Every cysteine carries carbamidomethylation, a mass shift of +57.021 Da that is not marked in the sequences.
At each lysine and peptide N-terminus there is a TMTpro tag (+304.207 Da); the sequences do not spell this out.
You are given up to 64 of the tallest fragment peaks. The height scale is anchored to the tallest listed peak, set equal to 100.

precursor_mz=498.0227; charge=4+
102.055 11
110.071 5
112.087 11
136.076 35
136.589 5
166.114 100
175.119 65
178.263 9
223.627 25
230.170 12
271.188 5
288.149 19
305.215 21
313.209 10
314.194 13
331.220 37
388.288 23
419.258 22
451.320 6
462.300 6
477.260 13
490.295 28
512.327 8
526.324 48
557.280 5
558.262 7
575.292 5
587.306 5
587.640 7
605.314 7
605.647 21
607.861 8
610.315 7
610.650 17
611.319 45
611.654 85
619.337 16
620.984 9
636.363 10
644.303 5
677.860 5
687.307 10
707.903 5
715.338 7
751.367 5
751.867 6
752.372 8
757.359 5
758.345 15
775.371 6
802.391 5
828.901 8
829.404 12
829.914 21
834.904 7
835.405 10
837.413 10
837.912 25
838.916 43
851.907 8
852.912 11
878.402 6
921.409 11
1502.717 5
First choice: NAEKYAEEDRR (very strong)
Mods: only the fixed ones | Formula: C72[13C]14H139N21[15N]4O28 | Precursor mass error: +2.2 ppm | Explained intensity: 51% | Cleavages seen: 9 of 10 | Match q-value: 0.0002 | Species: Mus musculus | Observed mass: 1988.062 Da | Residues the ladder does not order: A6-E7
Peak annotations:
m/z 102.06: imm E
m/z 112.09: imm R-NH3
m/z 136.08: imm Y
m/z 166.11: y(2)++
m/z 175.12: y(1)+
m/z 223.63: y(3)++
m/z 288.15: y(4)++
m/z 305.22: intact tag
m/z 313.21: y(2)-H2O+
m/z 314.19: y(2)-NH3+
m/z 331.22: y(2)+
m/z 419.26: b(1)+
m/z 462.30: a(2)+
m/z 490.30: b(2)+
m/z 526.32: b(4)++
m/z 557.28: y(4)-H2O+
m/z 558.26: y(4)-NH3+
m/z 575.29: y(4)+
m/z 607.86: b(5)++
m/z 619.34: b(3)+
m/z 687.31: y(5)-NH3+
m/z 757.36: y(6)-H2O+
m/z 758.35: y(6)-NH3+
m/z 775.37: y(6)+
m/z 921.41: y(7)-NH3+

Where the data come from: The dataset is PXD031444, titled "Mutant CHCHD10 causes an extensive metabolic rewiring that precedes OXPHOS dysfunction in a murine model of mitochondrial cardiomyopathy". Organism of origin: Mus musculus. Experimental condition: material: heart. For digestion, trypsin was used. Acquired on Orbitrap Fusion Lumos with HCD.